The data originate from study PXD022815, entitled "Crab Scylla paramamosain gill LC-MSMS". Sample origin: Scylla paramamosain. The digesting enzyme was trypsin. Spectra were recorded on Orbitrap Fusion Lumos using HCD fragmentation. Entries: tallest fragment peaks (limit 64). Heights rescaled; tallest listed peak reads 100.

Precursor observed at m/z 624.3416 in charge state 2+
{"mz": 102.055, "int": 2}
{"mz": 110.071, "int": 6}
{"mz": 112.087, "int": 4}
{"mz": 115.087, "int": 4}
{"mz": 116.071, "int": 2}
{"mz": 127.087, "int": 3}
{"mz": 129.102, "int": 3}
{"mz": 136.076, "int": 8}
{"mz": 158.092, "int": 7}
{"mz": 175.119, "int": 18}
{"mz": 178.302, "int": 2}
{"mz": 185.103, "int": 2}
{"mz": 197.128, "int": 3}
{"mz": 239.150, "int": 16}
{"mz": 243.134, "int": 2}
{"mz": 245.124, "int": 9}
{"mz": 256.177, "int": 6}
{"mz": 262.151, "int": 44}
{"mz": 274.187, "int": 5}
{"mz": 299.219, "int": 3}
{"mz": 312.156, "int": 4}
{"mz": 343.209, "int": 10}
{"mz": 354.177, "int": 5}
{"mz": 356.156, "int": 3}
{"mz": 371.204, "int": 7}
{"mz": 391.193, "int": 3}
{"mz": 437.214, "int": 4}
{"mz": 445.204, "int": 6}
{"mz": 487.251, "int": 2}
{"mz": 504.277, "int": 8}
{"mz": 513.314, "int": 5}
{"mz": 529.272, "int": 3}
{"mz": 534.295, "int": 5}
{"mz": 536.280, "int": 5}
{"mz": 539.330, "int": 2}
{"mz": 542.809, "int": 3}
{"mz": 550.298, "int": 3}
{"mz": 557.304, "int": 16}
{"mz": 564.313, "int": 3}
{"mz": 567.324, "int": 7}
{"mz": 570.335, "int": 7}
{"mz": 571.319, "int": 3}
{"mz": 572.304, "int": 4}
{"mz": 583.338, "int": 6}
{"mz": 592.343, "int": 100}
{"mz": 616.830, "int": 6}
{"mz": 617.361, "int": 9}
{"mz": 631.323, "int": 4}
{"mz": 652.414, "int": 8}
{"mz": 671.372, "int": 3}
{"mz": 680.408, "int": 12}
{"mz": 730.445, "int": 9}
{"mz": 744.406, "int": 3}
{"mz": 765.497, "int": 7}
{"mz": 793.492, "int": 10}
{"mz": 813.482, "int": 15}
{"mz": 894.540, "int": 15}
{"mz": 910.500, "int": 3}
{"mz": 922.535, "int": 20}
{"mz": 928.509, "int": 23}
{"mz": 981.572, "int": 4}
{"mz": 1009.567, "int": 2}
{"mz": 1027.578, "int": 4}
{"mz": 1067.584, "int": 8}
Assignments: 102.055 [imm(E)] | 112.087 [imm(R-NH3)] | 158.092 [y1-NH3] | 175.119 [y1] | 239.150 [b2-NH3] | 245.124 [y2-NH3] | 256.177 [b2] | 262.151 [y2] | 343.209 [a3] | 354.177 [b3-NH3] | 371.204 [b3] | 391.193 [y3] | 487.251 [y4-NH3] | 504.277 [y4] | 567.324 [b5-CH4SO] | 592.343 [parent-CH4SO++] | 617.361 [y5] | 631.323 [b5] | 680.408 [b6-CH4SO] | 730.445 [y6] | 744.406 [b6] | 793.492 [b7-CH4SO] | 813.482 [y7-CH4SO] | 922.535 [b8-CH4SO] | 928.509 [y8-CH4SO] | 1009.567 [b9-CH4SO]
Peptide call: VRDM(ox)LILESR [0.99]
Formula: C52H94N16O17S
Theoretical neutral mass: 1246.6704 Da
Intensity explained: 66%
Bond coverage: 8 of 9
Neutral mass: 1246.669 Da